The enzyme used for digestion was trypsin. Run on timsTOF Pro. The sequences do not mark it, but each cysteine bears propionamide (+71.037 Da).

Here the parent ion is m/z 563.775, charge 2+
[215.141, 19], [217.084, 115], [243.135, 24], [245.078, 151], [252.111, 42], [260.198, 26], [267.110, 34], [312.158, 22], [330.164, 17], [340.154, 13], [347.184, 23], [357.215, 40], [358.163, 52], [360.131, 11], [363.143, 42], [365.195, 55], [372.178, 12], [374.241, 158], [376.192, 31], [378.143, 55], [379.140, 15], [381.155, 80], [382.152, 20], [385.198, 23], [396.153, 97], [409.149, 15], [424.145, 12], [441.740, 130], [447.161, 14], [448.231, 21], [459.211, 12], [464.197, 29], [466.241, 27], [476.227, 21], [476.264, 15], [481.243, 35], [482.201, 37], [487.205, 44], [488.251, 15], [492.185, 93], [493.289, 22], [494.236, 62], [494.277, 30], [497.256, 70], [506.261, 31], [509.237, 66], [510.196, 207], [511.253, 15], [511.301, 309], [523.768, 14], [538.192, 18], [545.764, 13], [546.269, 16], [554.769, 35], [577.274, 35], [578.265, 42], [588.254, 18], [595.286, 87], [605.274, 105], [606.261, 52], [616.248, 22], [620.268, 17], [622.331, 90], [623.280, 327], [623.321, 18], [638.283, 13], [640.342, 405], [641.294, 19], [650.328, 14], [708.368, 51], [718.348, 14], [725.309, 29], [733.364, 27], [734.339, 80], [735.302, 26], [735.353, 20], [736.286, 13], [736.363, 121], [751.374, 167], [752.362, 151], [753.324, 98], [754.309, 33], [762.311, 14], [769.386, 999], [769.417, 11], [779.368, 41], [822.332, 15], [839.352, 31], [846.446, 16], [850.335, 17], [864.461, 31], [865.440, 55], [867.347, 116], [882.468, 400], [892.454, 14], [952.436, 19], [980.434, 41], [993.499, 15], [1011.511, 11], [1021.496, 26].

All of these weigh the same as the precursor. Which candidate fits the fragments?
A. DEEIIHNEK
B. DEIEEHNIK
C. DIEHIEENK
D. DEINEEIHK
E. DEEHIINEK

DEIEEHNIK, option B. Matched fragment ions of the b and y series: 8 for A, 16 for B, 6 for C, 9 for D and 6 for E.

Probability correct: 99%
Fragment matches: 260.198 is y2 | 374.241 is y3 | 511.301 is y4 | 640.342 is y5 | 769.386 is y6 | 385.198 is y6++ | 882.468 is y7 | 441.740 is y7++ | 1011.511 is y8 | 506.261 is y8++ | 245.078 is b2 | 358.163 is b3 | 487.205 is b4 | 616.248 is b5 | 867.347 is b7 | 980.434 is b8 | 357.215 is y3-NH3 | 493.289 is y4-H2O | 494.277 is y4-NH3 | 622.331 is y5-H2O | 623.321 is y5-NH3 | 751.374 is y6-H2O | 752.362 is y6-NH3 | 376.192 is y6-H2O++ | 864.461 is y7-H2O | 865.440 is y7-NH3 | 993.499 is y8-H2O | 497.256 is y8-H2O++ | 340.154 is b3-H2O | 735.302 is b6-H2O | 217.084 is a2 | 330.164 is a3 | 459.211 is a4 | 588.254 is a5 | 839.352 is a7 | 952.436 is a8 | 554.769 is prec-H2O++ | 215.141 is internal EI-CO | 243.135 is internal EI | 252.111 is internal HN | 267.110 is internal EH | 363.143 is internal EHN-H2O | 365.195 is internal HNI | 372.178 is internal EIE | 378.143 is internal EEH-H2O | 381.155 is internal EHN | 396.153 is internal EEH | 494.236 is internal EHNI | 509.237 is internal IEEH | 510.196 is internal EEHN